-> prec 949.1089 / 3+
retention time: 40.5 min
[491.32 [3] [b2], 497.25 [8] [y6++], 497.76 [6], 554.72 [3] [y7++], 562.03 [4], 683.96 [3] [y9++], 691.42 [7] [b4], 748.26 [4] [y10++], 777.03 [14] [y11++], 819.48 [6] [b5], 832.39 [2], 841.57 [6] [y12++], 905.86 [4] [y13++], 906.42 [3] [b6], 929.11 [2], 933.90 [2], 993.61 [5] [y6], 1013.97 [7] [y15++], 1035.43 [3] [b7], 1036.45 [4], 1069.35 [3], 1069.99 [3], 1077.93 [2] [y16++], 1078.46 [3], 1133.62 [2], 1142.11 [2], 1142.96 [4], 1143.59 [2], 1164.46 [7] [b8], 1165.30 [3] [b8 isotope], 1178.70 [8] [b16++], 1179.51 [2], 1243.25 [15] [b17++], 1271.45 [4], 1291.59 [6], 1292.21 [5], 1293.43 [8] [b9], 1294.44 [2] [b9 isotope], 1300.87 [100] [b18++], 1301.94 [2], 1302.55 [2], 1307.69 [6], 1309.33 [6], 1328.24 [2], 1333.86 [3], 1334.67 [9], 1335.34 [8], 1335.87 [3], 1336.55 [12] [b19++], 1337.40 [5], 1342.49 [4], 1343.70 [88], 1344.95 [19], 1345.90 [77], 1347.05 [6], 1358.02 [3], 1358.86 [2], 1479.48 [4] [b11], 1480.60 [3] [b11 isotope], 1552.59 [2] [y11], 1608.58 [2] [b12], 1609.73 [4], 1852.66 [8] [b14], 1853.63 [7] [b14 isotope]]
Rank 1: (tmtpro)-GEAEQSEEEGEEEDK(tmtpro)AEDAR
Chance of being right: 0.99
Calculated monoisotopic mass: 2844.3030 Da
Source protein: Microtubule-associated protein 1B (Map1b, P14873)
Location: 1008-1027
Species: Mus musculus
Precursor neutral mass: 2844.305 Da

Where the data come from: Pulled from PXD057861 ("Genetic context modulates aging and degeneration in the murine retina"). The sample originates from Mus musculus. Recorded for this sample: material: retina; mixed conditions: nine mouse strains at 4, 12 and 18 months, both sexes, plus pooled carrier channel. Digestion protease: trypsin. MS2 spectra: CID, acquired on Orbitrap Eclipse. The fragment scans are low resolution (about ±0.5 m/z).